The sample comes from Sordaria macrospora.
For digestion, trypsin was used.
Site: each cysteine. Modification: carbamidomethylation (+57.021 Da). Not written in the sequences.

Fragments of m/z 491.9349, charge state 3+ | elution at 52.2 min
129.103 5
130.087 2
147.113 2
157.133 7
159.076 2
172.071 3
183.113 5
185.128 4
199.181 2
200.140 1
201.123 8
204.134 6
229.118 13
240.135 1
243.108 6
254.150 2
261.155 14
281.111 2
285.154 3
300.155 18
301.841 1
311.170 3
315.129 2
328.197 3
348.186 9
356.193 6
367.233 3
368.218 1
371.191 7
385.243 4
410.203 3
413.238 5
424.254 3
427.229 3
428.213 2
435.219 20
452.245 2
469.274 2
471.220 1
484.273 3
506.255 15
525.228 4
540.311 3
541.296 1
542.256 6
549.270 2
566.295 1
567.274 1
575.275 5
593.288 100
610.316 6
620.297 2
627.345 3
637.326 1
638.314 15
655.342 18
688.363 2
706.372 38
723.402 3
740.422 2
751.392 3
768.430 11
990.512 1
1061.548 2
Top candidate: LDAIAGNIISASSGGK
Conf.: 99%
Other possibilities: nothing close
Monoisotopic mass: 1472.7835 Da | Residues whose order the peaks leave open: L1-D2
Matched peaks:
m/z 593.29: y7
m/z 706.37: y8
m/z 435.22: y5
m/z 655.34: b7
m/z 300.16: b3
m/z 506.26: y6
m/z 638.31: b7-NH3
m/z 261.16: y3
m/z 229.12: b2
m/z 768.43: b8
m/z 348.19: y4
m/z 201.12: a2
m/z 371.19: int. DAIA
m/z 157.13: int. AI-CO
m/z 356.19: int. IAGN
m/z 243.11: int. AGN
m/z 204.13: y2
m/z 575.28: y7-H2O
m/z 413.24: b4
m/z 129.10: y1-H2O
m/z 185.13: int. AI
m/z 385.24: a4
m/z 751.39: b8-NH3
m/z 285.15: int. GNI
m/z 484.27: b5
m/z 627.35: a7
m/z 172.07: int. GN
m/z 159.08: int. SA
m/z 688.36: y8-H2O
m/z 147.11: y1
m/z 1061.55: y12
m/z 130.09: y1-NH3
m/z 541.30: b6
m/z 990.51: y11
m/z 637.33: b7-H2O